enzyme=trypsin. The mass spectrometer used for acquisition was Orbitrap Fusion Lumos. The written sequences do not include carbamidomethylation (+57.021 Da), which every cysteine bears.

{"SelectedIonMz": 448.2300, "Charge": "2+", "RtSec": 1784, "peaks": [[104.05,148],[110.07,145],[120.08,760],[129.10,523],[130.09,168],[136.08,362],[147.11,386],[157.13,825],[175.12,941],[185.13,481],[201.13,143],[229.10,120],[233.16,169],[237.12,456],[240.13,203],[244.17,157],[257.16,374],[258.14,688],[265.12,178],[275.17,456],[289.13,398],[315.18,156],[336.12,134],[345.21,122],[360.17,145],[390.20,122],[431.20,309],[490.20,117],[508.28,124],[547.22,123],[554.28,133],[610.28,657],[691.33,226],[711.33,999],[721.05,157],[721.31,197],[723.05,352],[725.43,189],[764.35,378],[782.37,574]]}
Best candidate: LATYGDQK - confident
Mods: none; Theoretical neutral mass: 894.4447 Da; Intensity explained: 58%; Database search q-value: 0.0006; Protein: Aminopeptidase (g.39303, A0A1B6FHQ9); Measured neutral mass: 894.445 Da; Order not shown by the fragments: Y4-G5
Explained peaks:
129.10,y1-H2O
130.09,y1-NH3
136.08,imm. Y
147.11,y1
157.13,a2
185.13,b2
237.12,int. TY-CO
257.16,y2-H2O
258.14,y2-NH3
265.12,int. TY
275.17,y2
336.12,int. YGD
390.20,y3
610.28,y5
711.33,y6
764.35,y7-H2O
782.37,y7